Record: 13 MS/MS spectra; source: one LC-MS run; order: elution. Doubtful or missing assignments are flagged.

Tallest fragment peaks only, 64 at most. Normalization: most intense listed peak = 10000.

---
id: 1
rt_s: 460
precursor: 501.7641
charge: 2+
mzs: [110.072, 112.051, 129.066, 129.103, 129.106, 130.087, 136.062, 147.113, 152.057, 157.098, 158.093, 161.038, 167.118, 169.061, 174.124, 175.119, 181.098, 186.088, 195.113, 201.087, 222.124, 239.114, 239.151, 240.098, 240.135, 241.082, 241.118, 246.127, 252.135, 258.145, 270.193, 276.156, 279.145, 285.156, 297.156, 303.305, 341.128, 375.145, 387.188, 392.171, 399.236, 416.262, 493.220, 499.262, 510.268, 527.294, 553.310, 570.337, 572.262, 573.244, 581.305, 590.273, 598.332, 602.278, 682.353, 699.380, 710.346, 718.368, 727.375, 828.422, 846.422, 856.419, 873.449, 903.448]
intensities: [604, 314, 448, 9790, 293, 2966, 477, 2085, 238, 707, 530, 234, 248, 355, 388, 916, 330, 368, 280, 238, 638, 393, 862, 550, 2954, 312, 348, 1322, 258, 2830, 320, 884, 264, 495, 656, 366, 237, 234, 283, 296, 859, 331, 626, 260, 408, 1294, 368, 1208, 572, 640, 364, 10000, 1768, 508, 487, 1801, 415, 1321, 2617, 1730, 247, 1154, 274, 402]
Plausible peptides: {"VGQKPTC[Carbamidomethyl]GR": "confident"}
Error: +6.0 ppm
Precursor neutral mass: 1001.514 Da
Residues whose order the peaks leave open: C7-G8
Fragment matches: 175.12 = y_1; 392.17 = y_3; 493.22 = y_4; 590.27 = y_5; 718.37 = y_6; 846.42 = y_7; 903.45 = y_8; 157.10 = b_2; 285.16 = b_3; 158.09 = y_1-NH3; 375.15 = y_3-NH3; 572.26 = y_5-H2O; 573.24 = y_5-NH3; 828.42 = y_7-H2O; 129.10 = a_2; 186.09 = int GQ

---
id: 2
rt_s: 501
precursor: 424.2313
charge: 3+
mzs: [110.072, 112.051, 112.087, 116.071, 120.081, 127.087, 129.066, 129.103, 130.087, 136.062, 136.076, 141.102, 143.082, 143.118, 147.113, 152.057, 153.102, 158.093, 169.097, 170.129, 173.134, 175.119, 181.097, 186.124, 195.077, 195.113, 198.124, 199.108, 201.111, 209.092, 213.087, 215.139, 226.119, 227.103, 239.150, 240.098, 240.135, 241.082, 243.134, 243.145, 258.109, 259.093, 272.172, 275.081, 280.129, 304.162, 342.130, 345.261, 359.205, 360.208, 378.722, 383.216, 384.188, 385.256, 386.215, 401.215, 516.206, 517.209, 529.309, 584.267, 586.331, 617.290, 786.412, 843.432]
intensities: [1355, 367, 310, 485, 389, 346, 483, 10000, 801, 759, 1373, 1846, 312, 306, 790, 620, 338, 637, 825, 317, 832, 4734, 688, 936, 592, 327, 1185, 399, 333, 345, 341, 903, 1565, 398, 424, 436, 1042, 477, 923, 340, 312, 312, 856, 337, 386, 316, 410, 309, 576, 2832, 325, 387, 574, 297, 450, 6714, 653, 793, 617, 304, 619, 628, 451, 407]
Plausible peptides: {"GK[Carbamidomethyl]LEEQKPER": "doubtful", "GKLEEQK[Carbamidomethyl]PER": "doubtful", "[Carbamidomethyl]-GKLEEQKPER": "doubtful"}
Localization is not certain.
Precursor neutral mass: 1269.672 Da
Fragment matches for the first candidate: 175.12 = y_1; 304.16 = y_2; 401.22 = y_3; 201.11 = y_3^2+; 529.31 = y_4; 786.41 = y_6; 243.15 = b_2; 158.09 = y_1-NH3; 384.19 = y_3-NH3; 226.12 = b_2-NH3; 112.09 = imm R-NH3

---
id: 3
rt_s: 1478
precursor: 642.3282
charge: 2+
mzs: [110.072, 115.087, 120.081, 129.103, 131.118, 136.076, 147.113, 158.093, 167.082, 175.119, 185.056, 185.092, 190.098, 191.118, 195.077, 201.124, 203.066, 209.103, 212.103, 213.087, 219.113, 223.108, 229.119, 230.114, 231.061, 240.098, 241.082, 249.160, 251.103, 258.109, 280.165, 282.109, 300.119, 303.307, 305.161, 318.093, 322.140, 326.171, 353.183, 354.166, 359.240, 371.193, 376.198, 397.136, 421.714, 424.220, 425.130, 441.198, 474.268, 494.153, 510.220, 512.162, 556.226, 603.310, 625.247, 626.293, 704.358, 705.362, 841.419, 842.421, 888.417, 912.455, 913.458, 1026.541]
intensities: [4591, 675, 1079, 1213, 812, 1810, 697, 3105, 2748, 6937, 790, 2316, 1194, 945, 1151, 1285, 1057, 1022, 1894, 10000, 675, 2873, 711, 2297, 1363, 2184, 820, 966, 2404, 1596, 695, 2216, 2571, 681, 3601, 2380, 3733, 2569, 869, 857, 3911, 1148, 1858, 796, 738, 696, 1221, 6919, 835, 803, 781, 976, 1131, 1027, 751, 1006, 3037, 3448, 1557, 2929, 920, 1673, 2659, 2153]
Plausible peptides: {"QELAHTEDLAR picked at isotope +1": "confident"}
Precursor neutral mass: 1282.642 Da (M+1 peak)
Residues whose order the peaks leave open: Q1-E2, L9-A10
Fragment matches: 175.12 = y_1; 359.24 = y_3; 474.27 = y_4; 603.31 = y_5; 704.36 = y_6; 841.42 = y_7; 912.46 = y_8; 258.11 = b_2; 371.19 = b_3; 158.09 = y_1-NH3; 240.10 = b_2-H2O; 241.08 = b_2-NH3; 353.18 = b_3-H2O; 354.17 = b_3-NH3; 424.22 = b_4-H2O; 230.11 = a_2; 110.07 = imm H; 705.36 = y_6 isotope; 842.42 = y_7 isotope; 913.46 = y_8 isotope

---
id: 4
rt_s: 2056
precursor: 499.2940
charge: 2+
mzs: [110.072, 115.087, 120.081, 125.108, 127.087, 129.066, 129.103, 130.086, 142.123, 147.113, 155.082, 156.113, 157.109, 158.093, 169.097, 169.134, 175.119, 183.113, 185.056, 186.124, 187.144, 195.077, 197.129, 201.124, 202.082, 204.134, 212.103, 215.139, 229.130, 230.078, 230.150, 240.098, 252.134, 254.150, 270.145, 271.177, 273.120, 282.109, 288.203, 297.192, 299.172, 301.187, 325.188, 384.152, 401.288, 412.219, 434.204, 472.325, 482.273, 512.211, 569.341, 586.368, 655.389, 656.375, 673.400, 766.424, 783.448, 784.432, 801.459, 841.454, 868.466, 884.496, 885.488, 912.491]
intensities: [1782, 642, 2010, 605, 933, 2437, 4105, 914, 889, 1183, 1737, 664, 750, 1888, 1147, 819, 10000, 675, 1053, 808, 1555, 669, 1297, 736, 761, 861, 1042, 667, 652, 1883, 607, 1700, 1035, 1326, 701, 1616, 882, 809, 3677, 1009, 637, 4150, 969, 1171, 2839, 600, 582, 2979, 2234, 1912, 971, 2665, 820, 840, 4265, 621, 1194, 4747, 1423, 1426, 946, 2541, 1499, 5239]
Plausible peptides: {"IT[Dehydrated]QSNAILR": "fairly confident"}
Error: +1.8 ppm
Precursor neutral mass: 996.573 Da
Residues whose order the peaks leave open: none
Fragment matches: 175.12 = y_1; 288.20 = y_2; 401.29 = y_3; 472.33 = y_4; 586.37 = y_5; 673.40 = y_6; 801.46 = y_7; 884.50 = y_8; 197.13 = b_2; 325.19 = b_3; 412.22 = b_4; 157.11 = y_1-H2O; 158.09 = y_1-NH3; 271.18 = y_2-NH3; 569.34 = y_5-NH3; 655.39 = y_6-H2O; 656.38 = y_6-NH3; 783.45 = y_7-H2O; 784.43 = y_7-NH3; 169.13 = a_2; 297.19 = a_3; 202.08 = int SN; 212.10 = int T[Dehydrated]Q; 273.12 = int SNA; 299.17 = int NAI

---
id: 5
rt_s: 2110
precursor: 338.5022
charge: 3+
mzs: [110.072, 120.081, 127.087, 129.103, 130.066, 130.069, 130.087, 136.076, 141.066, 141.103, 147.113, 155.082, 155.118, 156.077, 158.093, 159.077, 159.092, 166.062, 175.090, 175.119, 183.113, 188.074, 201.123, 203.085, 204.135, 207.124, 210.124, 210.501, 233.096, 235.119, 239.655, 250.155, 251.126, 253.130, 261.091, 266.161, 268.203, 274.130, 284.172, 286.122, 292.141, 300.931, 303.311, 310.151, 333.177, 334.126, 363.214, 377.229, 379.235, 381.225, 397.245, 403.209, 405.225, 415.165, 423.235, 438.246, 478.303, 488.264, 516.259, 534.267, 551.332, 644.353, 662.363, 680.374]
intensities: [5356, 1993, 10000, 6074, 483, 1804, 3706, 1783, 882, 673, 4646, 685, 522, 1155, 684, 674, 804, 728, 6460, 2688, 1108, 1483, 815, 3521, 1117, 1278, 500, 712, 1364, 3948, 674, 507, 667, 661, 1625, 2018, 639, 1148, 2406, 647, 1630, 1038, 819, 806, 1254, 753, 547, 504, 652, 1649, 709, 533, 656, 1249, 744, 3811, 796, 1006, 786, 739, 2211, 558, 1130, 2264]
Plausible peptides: {"MAMELGPHK": "confident"}
Error: +1.3 ppm
Precursor neutral mass: 1012.485 Da
Residues whose order the peaks leave open: M1-A2
Fragment matches: 147.11 = y_1; 284.17 = y_2; 381.23 = y_3; 438.25 = y_4; 551.33 = y_5; 680.37 = y_6; 203.09 = b_2; 334.13 = b_3; 129.10 = y_1-H2O; 130.09 = y_1-NH3; 266.16 = y_2-H2O; 363.21 = y_3-H2O; 662.36 = y_6-H2O; 175.09 = a_2; 292.14 = int GPH; 405.23 = int LGPH; 110.07 = imm H

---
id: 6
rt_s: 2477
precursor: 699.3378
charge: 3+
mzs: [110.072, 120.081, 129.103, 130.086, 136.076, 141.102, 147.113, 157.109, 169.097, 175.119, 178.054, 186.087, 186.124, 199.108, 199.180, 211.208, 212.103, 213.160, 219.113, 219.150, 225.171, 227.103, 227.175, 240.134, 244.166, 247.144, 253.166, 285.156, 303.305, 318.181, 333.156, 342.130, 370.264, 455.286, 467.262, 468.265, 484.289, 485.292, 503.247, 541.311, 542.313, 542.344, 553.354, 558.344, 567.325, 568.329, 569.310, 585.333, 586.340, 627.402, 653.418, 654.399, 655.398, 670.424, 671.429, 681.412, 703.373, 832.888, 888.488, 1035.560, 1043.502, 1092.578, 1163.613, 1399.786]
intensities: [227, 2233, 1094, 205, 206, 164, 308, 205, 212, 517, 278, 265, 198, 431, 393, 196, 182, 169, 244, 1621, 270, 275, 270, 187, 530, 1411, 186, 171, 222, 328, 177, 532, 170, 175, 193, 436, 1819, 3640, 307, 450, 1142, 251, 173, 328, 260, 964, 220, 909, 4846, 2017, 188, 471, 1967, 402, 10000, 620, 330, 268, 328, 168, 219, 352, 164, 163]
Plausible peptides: {"VFANPEDC[Carbamidomethyl]AGFGKGENAK[Carbamidomethyl]K": "leaning", "VFANPEDC[Carbamidomethyl]AGFGKGE[Carbamidomethyl]NAKK": "doubtful"}
Localization is not certain.
Precursor neutral mass: 2094.992 Da
Fragment matches for the first candidate: 147.11 = y_1; 703.37 = y_6; 888.49 = y_8; 1035.56 = y_9; 1092.58 = y_10; 1163.61 = y_11; 832.89 = y_15^2+; 247.14 = b_2; 318.18 = b_3; 129.10 = y_1-H2O; 130.09 = y_1-NH3; 219.15 = a_2; 120.08 = imm F

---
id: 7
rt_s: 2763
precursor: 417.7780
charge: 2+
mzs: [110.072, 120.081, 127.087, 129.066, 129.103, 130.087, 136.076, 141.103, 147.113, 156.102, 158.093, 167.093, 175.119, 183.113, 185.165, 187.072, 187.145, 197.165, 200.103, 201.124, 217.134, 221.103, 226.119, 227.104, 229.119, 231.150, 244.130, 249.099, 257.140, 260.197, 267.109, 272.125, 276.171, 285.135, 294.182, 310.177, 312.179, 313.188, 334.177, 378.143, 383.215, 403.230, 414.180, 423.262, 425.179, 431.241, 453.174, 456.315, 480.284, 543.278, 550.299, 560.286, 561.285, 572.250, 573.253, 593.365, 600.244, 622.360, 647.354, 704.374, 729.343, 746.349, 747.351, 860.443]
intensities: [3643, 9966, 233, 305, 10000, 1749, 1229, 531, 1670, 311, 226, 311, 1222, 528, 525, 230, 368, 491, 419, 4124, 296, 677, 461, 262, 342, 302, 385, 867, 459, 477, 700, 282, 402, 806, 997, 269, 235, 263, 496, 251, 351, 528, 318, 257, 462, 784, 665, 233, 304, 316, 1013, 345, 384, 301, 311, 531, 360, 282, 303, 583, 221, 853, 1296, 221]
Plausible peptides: {"KILGYIK": "fairly confident"}
Error: +4.8 ppm
Precursor neutral mass: 833.541 Da
Residues whose order the peaks leave open: K1-I2
Fragment matches: 147.11 = y_1; 260.20 = y_2; 423.26 = y_3; 480.28 = y_4; 593.37 = y_5; 129.10 = y_1-H2O; 130.09 = y_1-NH3; 136.08 = imm Y

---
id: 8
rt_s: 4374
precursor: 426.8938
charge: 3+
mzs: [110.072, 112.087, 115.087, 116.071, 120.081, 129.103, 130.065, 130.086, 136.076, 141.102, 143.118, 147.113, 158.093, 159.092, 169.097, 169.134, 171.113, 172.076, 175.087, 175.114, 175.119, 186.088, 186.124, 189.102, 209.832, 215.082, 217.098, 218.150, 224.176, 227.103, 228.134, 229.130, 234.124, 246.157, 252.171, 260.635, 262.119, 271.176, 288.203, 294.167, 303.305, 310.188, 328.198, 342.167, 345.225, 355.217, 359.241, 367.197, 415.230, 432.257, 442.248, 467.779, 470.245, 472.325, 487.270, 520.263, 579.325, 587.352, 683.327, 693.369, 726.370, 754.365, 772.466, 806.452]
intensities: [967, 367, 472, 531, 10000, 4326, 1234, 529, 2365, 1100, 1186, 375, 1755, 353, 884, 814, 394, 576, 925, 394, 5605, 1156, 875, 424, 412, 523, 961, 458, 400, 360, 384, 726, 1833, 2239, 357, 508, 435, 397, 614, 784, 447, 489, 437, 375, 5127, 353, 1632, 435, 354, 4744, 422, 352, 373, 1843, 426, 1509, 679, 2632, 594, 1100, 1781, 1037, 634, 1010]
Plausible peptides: {"NFGGMK[Carbamidomethyl]DLIAR": "leaning"}
Precursor neutral mass: 1277.660 Da
Fragment matches: 175.12 = y_1; 246.16 = y_2; 359.24 = y_3; 472.33 = y_4; 587.35 = y_5; 772.47 = y_6; 262.12 = b_2; 158.09 = y_1-NH3; 229.13 = y_2-NH3; 234.12 = a_2; 112.09 = imm R-NH3; 120.08 = imm F

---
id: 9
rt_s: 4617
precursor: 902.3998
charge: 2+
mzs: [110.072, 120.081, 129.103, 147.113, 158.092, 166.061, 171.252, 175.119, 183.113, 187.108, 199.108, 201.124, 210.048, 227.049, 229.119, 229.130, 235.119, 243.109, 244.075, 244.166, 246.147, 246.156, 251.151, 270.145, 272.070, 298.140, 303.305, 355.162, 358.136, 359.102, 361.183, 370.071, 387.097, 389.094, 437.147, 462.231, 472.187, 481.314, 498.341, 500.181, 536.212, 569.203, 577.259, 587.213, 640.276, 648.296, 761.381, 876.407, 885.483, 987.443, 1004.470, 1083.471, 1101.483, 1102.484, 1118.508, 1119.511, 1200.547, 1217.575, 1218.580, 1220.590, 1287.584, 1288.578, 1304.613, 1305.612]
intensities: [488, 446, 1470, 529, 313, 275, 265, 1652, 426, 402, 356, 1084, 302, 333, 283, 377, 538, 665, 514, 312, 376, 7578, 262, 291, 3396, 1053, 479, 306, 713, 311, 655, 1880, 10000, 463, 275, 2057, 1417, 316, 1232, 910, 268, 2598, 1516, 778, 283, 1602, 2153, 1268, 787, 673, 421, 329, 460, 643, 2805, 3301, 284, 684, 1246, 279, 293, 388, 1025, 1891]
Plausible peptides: {"C[Carbamidomethyl]Q[Ammonia-loss]DLSVNQDLADTDAR": "leaning"}
Precursor neutral mass: 1802.785 Da
Fragment matches: 175.12 = y_1; 246.16 = y_2; 361.18 = y_3; 462.23 = y_4; 577.26 = y_5; 648.30 = y_6; 761.38 = y_7; 876.41 = y_8; 1004.47 = y_9; 1118.51 = y_10; 1217.58 = y_11; 1304.61 = y_12; 272.07 = b_2; 387.10 = b_3; 500.18 = b_4; 587.21 = b_5; 158.09 = y_1-NH3; 229.13 = y_2-NH3; 987.44 = y_9-NH3; 1101.48 = y_10-NH3; 1200.55 = y_11-NH3; 1287.58 = y_12-NH3; 370.07 = b_3-NH3; 569.20 = b_5-H2O; 244.08 = a_2; 359.10 = a_3; 472.19 = a_4; 183.11 = int LS-H2O; 187.11 = int SV; 201.12 = int LS; 229.12 = int DL; 243.11 = int NQ; 358.14 = int NQD; 1119.51 = y_10 isotope; 1288.58 = y_12-NH3 isotope

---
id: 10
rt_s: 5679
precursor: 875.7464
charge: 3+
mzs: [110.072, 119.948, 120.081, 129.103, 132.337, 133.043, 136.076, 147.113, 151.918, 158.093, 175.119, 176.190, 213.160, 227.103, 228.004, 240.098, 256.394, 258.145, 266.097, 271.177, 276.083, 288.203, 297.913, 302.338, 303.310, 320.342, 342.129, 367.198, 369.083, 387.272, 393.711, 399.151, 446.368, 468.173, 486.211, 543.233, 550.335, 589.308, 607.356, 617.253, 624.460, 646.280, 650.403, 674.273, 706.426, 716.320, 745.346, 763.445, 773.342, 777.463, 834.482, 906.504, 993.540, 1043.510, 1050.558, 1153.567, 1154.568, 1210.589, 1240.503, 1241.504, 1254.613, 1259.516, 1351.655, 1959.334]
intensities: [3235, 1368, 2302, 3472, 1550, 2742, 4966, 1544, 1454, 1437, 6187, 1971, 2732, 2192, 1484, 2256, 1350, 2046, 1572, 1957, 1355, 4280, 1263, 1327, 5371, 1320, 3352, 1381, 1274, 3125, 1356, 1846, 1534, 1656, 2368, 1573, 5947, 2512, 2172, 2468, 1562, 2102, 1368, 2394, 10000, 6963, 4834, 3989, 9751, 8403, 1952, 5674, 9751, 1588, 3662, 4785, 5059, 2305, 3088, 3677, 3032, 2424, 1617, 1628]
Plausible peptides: {"[Carbamidomethyl]-YNAHMVPEDGSLTC[Carbamidomethyl]SEAGVYVLR": "tentative", "YNAH[Carbamidomethyl]MVPEDGSLTC[Carbamidomethyl]SEAGVYVLR": "doubtful"}
Localization is not certain.
Precursor neutral mass: 2624.217 Da
Fragment matches for the first candidate: 175.12 = y_1; 288.20 = y_2; 387.27 = y_3; 550.34 = y_4; 706.43 = y_6; 777.46 = y_7; 906.50 = y_8; 993.54 = y_9; 1153.57 = y_10; 1254.61 = y_11; 543.23 = b_4; 674.27 = b_5; 773.34 = b_6; 158.09 = y_1-NH3; 271.18 = y_2-NH3; 1240.50 = b_11-H2O; 646.28 = a_5; 745.35 = a_6; 213.16 = int VL; 227.10 = int PE; 258.15 = int GSL; 342.13 = int PED; 399.15 = int PEDG; 110.07 = imm H; 133.04 = imm C(cam); 136.08 = imm Y; 1154.57 = y_10 isotope; 1241.50 = b_11-H2O isotope

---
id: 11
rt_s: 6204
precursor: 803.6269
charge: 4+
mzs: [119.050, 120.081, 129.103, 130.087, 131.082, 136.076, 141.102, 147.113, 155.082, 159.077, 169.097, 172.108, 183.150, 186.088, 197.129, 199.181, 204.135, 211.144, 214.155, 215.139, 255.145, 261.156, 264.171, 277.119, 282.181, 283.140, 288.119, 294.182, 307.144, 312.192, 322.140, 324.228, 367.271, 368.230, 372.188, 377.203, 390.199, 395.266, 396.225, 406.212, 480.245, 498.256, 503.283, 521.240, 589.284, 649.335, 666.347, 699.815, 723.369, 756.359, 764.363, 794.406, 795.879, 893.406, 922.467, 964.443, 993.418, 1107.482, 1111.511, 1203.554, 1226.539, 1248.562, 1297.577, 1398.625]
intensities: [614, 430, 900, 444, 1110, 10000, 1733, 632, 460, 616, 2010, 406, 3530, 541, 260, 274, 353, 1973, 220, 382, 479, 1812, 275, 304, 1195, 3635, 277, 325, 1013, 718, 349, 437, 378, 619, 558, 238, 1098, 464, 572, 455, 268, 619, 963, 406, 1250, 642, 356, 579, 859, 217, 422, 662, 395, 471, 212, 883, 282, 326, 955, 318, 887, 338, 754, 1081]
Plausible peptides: no peptide assigned
Precursor neutral mass: 3210.478 Da

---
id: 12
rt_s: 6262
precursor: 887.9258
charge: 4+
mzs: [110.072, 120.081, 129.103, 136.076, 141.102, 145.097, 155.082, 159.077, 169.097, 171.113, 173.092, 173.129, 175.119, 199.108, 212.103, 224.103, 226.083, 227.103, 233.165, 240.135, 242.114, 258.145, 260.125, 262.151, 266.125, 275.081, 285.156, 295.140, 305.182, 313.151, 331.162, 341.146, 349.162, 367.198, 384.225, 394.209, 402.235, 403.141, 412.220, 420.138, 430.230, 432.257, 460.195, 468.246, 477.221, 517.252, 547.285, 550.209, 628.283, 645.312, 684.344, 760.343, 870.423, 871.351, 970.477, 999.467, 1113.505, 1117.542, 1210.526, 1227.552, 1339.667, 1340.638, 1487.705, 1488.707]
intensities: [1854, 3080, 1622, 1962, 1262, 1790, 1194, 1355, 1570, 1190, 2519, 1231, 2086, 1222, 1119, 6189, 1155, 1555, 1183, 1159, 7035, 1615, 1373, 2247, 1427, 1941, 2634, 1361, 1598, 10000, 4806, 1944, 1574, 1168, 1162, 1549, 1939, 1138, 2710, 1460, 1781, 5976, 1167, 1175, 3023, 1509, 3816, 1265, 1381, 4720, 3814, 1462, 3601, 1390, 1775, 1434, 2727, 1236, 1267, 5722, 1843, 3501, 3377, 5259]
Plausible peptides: {"ATSAVPAPNHQPEVFC[Carbamidomethyl]NQIFINNEWHDAVSR": "confident"}
Error: +1.4 ppm
Precursor neutral mass: 3547.674 Da
Residues whose order the peaks leave open: A1-T2, P6-I19, A28-V29
Fragment matches: 175.12 = y_1; 262.15 = y_2; 432.26 = y_4; 547.29 = y_5; 684.34 = y_6; 870.42 = y_7; 999.47 = y_8; 1113.51 = y_9; 1227.55 = y_10; 1340.64 = y_11; 1487.71 = y_12; 173.09 = b_2; 260.13 = b_3; 331.16 = b_4; 430.23 = b_5; 1210.53 = y_10-NH3; 155.08 = b_2-H2O; 242.11 = b_3-H2O; 313.15 = b_4-H2O; 412.22 = b_5-H2O; 145.10 = a_2; 402.24 = a_5; 141.10 = int PA-CO; 159.08 = int SA; 169.10 = int PA; 171.11 = int AV; 199.11 = int PE-CO; 212.10 = int PN; 227.10 = int PE; 240.14 = int SAV-H2O; 258.15 = int SAV; 266.13 = int HQ; 275.08 = int C[Carbamidomethyl]N; 349.16 = int PNH; 403.14 = int C[Carbamidomethyl]NQ; 477.22 = int PNHQ; 517.25 = int PAPNH; 550.21 = int FC[Carbamidomethyl]NQ; 645.31 = int PAPNHQ; 110.07 = imm H; 120.08 = imm F; 1488.71 = y_12 isotope

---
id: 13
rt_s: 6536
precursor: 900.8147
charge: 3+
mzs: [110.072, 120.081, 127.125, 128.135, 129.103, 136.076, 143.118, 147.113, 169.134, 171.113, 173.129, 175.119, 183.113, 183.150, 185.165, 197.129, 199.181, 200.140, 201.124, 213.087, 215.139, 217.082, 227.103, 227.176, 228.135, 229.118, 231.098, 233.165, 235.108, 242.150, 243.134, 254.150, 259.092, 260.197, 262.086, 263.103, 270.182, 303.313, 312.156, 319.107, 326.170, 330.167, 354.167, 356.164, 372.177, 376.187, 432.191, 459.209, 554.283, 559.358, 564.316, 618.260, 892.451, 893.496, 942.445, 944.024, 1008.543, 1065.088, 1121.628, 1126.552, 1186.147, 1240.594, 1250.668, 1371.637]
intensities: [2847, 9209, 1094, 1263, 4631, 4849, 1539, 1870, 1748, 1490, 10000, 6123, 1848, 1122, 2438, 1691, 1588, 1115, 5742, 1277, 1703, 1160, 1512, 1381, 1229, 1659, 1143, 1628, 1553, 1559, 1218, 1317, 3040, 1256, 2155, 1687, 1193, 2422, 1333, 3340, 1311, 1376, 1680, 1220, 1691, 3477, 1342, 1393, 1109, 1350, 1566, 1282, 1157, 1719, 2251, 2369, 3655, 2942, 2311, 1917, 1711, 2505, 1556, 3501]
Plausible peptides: {"TVEELLETGLIQ[Deamidated]VATREEELSAIR": "leaning"}
Precursor neutral mass: 2699.422 Da
Fragment matches: 175.12 = y_1; 559.36 = y_5; 893.50 = y_16^2+; 944.02 = y_17^2+; 1008.54 = y_18^2+; 1065.09 = y_19^2+; 1121.63 = y_20^2+; 1186.15 = y_21^2+; 1250.67 = y_22^2+; 201.12 = b_2; 330.17 = b_3; 459.21 = b_4; 183.11 = b_2-H2O; 312.16 = b_3-H2O; 554.28 = b_5-H2O; 173.13 = a_2; 354.17 = int EEL-H2O; 372.18 = int EEL

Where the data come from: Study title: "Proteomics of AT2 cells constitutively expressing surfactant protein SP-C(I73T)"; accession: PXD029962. The sample originates from Mus musculus. Sample conditions: strain: C57BL/6J; material: isolated lung alveolar type 2 cells; genotype: wild type (WT/CreERT). Protease used: trypsin. The fragmentation method was HCD, and the measurements were made on Q Exactive HF.